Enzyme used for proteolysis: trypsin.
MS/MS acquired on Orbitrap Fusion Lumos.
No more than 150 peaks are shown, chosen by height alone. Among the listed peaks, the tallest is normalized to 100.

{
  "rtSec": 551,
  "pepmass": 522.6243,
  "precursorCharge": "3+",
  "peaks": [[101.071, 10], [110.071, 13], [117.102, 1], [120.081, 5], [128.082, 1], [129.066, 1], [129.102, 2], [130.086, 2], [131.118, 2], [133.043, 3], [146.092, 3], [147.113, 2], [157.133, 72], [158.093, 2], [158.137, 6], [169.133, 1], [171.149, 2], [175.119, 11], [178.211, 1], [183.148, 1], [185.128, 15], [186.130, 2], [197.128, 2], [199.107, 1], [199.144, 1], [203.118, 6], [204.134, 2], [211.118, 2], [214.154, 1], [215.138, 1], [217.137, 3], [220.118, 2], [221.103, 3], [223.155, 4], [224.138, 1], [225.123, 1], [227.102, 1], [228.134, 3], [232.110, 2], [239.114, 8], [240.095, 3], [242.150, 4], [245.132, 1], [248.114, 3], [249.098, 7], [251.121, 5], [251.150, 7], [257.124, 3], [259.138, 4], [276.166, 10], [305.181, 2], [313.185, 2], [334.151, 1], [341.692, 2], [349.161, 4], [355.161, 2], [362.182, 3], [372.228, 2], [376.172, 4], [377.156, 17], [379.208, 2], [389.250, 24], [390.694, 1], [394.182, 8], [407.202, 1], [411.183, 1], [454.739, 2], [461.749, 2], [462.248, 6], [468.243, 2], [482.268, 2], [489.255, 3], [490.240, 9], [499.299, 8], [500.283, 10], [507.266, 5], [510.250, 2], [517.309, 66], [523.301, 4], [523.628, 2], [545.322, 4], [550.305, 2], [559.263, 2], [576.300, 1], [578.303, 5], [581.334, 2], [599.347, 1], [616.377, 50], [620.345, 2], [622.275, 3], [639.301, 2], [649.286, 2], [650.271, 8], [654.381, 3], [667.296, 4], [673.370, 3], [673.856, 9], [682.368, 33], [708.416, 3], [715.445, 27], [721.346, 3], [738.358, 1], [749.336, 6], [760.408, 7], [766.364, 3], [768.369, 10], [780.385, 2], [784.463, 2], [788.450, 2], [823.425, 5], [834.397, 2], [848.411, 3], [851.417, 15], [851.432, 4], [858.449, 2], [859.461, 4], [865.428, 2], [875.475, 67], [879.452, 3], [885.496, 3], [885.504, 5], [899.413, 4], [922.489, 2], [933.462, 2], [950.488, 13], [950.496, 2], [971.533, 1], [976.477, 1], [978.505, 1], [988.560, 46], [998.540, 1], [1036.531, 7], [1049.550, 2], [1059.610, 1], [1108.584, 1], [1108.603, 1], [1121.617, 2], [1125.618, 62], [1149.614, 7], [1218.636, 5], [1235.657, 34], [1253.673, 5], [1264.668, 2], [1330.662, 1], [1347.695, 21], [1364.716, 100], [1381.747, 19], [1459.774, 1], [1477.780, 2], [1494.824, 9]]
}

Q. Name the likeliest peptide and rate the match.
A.
1) ALQQHLC(cam)VVQLTR	very strong, 99%

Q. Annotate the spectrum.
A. 1364.716 y11-NH3+ | 157.133 a2+ | 875.475 y7+ | 517.309 y4+ | 1125.618 y9+ | 616.377 y5+ | 988.560 y8+ | 1235.657 y10-H2O+ | 682.368 y11-H2O++ | 715.445 y6+ | 389.250 y3+ | 1381.747 y11+ | 851.417 b7+ | 185.128 b2+ | 110.071 imm. H | 950.488 b8+ | 175.119 y1+ | 276.166 y2+ | 500.283 y4-NH3+ | 101.071 imm. Q | 1494.824 y12+ | 499.299 y4-H2O+ | 394.182 internal-QQH | 251.150 internal-HL | 158.137 a2+ isotope | 507.266 internal-LQQH | 578.303 b5+ | 823.425 a7+ | 1253.673 y10+ | 259.138 y2-NH3+ | 242.150 internal-LQ | 223.155 internal-HL-CO | 133.043 imm. C(cam) | 228.134 internal-VQ | 257.124 internal-QQ | 550.305 a5+ | 1477.780 y12-NH3+ | 858.449 y7-NH3+ | 379.208 internal-QHL | 510.250 internal-HLC(cam)V | 922.489 a8+ | 1049.550 b9+ | 313.185 b3+ | 372.228 y3-NH3+ | 933.462 b8-NH3+ | 171.149 internal-VV-CO | 186.130 b2+ isotope | 158.093 y1-NH3+ | 197.128 internal-LT-H2O | 834.397 b7-NH3+ | 599.347 y5-NH3+ | 199.144 internal-VV | 971.533 y8-NH3+ | 411.183 internal-HLC(cam) | 214.154 internal-LQ-CO | 215.138 internal-LT | 1108.584 y9-NH3+

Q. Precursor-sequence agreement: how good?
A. From the calculated m/z, 522.6242, an error of +0.2 ppm follows.

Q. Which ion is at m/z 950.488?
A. The m/z 950.488 peak is b8+, meaning the first 8 residues (ALQQHLCV), charge 1+.